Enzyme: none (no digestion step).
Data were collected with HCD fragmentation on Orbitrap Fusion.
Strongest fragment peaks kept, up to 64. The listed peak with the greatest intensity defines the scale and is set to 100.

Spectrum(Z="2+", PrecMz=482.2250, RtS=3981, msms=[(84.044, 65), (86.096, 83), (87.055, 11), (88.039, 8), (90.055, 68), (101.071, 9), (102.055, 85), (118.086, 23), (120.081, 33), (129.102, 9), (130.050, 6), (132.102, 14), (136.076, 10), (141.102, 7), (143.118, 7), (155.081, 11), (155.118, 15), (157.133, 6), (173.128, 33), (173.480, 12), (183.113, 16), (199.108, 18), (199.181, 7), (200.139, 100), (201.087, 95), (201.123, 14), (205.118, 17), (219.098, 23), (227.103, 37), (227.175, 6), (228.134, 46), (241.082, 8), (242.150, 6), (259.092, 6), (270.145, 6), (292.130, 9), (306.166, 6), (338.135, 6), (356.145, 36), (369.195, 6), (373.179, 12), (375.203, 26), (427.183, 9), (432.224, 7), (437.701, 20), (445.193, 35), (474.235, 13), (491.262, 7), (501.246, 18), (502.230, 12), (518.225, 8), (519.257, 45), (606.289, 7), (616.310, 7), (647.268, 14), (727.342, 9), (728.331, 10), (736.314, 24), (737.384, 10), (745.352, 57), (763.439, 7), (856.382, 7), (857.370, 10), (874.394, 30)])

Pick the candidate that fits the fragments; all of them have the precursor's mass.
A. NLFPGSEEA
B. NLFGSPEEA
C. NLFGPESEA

Answer: B
How many b and y ions does each candidate match? 8 for A, 11 for B and 8 for C.

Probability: 0.99
Ions assigned:
84.044: Imm-E-H2O
86.096: Imm-L/I
87.055: a1
90.055: y1
102.055: Imm-E
120.081: Imm-F
199.108: PE-CO internal
200.139: a2
201.087: y2-H2O
219.098: y2
227.103: PE internal
228.134: b2
241.082: EE-H2O internal
259.092: EE internal
292.130: FGS internal
338.135: PEE-H2O internal
356.145: PEE internal
375.203: b3
427.183: y4-H2O
432.224: b4
445.193: y4
491.262: a5
501.246: b5-H2O
502.230: b5-NH3
519.257: b5
616.310: b6
727.342: b7-H2O
728.331: b7-NH3
736.314: y7
745.352: b7
856.382: b8-H2O
857.370: b8-NH3
874.394: b8